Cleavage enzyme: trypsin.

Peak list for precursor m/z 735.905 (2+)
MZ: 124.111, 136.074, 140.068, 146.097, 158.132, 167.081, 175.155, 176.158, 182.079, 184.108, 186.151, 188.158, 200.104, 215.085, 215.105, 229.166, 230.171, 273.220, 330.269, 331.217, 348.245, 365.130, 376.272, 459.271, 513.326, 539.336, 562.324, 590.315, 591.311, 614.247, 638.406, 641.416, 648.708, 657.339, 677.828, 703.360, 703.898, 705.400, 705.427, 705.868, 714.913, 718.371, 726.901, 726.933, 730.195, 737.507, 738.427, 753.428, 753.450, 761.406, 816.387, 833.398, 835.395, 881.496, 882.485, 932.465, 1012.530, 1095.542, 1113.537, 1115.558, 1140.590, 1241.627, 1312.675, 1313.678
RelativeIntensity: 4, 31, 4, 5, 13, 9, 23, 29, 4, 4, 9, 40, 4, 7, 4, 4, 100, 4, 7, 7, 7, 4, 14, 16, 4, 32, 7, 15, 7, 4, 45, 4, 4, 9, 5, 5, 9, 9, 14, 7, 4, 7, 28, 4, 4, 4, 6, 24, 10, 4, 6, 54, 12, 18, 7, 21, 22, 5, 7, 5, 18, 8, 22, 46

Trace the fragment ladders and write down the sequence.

The precursor is at m/z 735.905, its charge is 2+, and its neutral mass is 1469.795 Da.

Stepping through the y ions from the C-terminus, beginning from water plus a proton (19.018):
y1 376.272: +357.254 = K(+229.16)
y2 539.336: +163.064 = Y
y3 638.406: +99.070 = V
y4 753.428: +115.022 = D
y5 881.496: +128.068 = Q
y6 1012.530: +131.034 = M
y7 1140.590: +128.060 = Q
From the final y ion to the whole peptide (MH+): 330.21 = T with the terminal +229.16

b series (read from the N-terminus; start 1.007, a proton):
b1 331.217: +330.210 = T with the terminal +229.16
b2 459.271: +128.054 = Q
b3 590.315: +131.044 = M
b4 718.371: +128.056 = Q
b5 833.398: +115.027 = D
b6 932.465: +99.067 = V
b7 1095.542: +163.077 = Y
From the last b ion to the whole peptide (MH+ - H2O): 357.25 = K(+229.16)

The peptide that matches is (tmt)-TQMQDVYK(tmt), with a calculated mass of 1469.795 Da.

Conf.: 99%
Assigned peaks: 136.074: imm Y, 230.171: intact tag, 331.217: b1, 376.272: y1, 459.271: b2, 539.336: y2, 562.324: a3, 590.315: b3, 638.406: y3, 718.371: b4, 726.901: parent-H2O^2, 753.428: y4, 833.398: b5, 881.496: y5, 932.465: b6, 1012.530: y6, 1095.542: b7, 1140.590: y7